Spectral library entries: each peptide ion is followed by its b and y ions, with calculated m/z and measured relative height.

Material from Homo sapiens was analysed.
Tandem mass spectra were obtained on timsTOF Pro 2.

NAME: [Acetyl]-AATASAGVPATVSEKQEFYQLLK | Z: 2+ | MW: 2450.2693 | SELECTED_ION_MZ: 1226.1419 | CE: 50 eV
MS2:
(357.177 | 197) (b4)
(373.281 | 672) (y3)
(444.209 | 344) (b5)
(501.340 | 868) (y4)
(515.246 | 999) (b6)
(572.267 | 966) (b7)
(671.336 | 377) (b8)
(1196.667 | 688) (y9)

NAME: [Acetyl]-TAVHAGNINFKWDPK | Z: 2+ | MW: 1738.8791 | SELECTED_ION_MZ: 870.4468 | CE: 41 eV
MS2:
(244.166 | 999) (y2)
(314.171 | 494) (b3)
(359.193 | 129) (y3)
(451.230 | 365) (b4)
(522.267 | 258) (b5)
(545.272 | 655) (y4)
(673.367 | 107) (y5)
(693.331 | 290) (b7)
(806.416 | 483) (b8)
(934.478 | 548) (y7)
(1047.562 | 215) (y8)
(1195.622 | 344) (b11)
(1218.627 | 279) (y10)
(1289.664 | 440) (y11)
(1426.723 | 462) (y12)
(1496.728 | 118) (b13)

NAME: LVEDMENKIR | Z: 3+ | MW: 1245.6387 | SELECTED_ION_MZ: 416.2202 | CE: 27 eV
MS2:
(288.203 | 660) (y2)
(395.716 | 948) (y6^2)
(416.298 | 813) (y3)
(453.229 | 542) (y7^2)
(517.750 | 762) (y8^2)
(530.341 | 999) (y4)
(659.383 | 728) (y5)
(790.424 | 948) (y6)
(905.451 | 694) (y7)
(1034.494 | 863) (y8)

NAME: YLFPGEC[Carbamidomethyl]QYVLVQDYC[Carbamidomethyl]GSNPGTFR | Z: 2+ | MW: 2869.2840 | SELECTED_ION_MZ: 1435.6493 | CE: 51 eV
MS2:
(424.223 | 546) (b3)
(577.309 | 359) (y5)
(835.406 | 765) (y8)
(995.436 | 531) (y9)
(1158.492 | 203) (b9)
(1158.500 | 390) (y10)
(1257.561 | 624) (b10)
(1401.585 | 999) (y12)
(1469.713 | 406) (b12)
(1597.772 | 156) (b13)